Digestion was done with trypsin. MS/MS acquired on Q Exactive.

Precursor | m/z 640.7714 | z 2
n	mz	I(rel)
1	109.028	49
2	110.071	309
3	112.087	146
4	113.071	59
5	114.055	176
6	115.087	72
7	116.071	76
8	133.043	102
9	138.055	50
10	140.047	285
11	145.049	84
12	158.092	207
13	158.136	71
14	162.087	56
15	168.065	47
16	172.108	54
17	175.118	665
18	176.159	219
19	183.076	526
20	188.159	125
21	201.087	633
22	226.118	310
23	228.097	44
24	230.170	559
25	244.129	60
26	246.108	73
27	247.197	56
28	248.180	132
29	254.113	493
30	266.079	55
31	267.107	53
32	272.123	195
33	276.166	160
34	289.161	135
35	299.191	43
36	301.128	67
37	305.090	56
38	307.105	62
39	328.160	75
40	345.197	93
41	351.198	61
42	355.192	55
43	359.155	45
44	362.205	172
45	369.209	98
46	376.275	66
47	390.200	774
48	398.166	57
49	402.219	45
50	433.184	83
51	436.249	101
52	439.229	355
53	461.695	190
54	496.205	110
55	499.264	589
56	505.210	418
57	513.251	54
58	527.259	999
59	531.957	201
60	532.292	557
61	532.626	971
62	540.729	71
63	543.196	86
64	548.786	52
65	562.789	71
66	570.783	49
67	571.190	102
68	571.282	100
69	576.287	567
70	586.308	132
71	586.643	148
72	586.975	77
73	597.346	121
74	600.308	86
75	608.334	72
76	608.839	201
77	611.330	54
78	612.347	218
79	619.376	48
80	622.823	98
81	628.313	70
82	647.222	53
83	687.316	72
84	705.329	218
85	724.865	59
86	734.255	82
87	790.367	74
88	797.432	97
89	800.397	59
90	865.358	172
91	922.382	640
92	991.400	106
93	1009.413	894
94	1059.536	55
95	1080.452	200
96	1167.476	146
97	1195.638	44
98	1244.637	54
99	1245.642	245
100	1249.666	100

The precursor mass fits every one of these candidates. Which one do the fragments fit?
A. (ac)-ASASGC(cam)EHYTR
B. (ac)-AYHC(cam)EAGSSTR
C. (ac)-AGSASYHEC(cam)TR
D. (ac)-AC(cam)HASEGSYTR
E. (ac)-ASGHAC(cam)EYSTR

Option A, (ac)-ASASGC(cam)EHYTR.

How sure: secure, 99%
Fragment matches: [(175.118, "y1"), (276.166, "y2"), (439.229, "y3"), (576.287, "y4"), (705.329, "y5"), (865.358, "y6"), (433.184, "y6++"), (922.382, "y7"), (461.695, "y7++"), (1009.413, "y8"), (505.210, "y8++"), (1080.452, "y9"), (540.729, "y9++"), (1167.476, "y10"), (114.055, "b1"), (201.087, "b2"), (272.123, "b3"), (359.155, "b4"), (158.092, "y1-NH3"), (687.316, "y5-H2O"), (991.400, "y8-H2O"), (496.205, "y8-H2O++"), (183.076, "b2-H2O"), (254.113, "b3-H2O"), (398.166, "b5-H2O"), (244.129, "a3"), (228.097, "internal SAS-H2O"), (246.108, "internal SAS"), (267.107, "internal EH"), (301.128, "internal HY"), (305.090, "internal SGC(cam)"), (110.071, "imm. H"), (112.087, "imm. R-NH3"), (133.043, "imm. C(cam)")]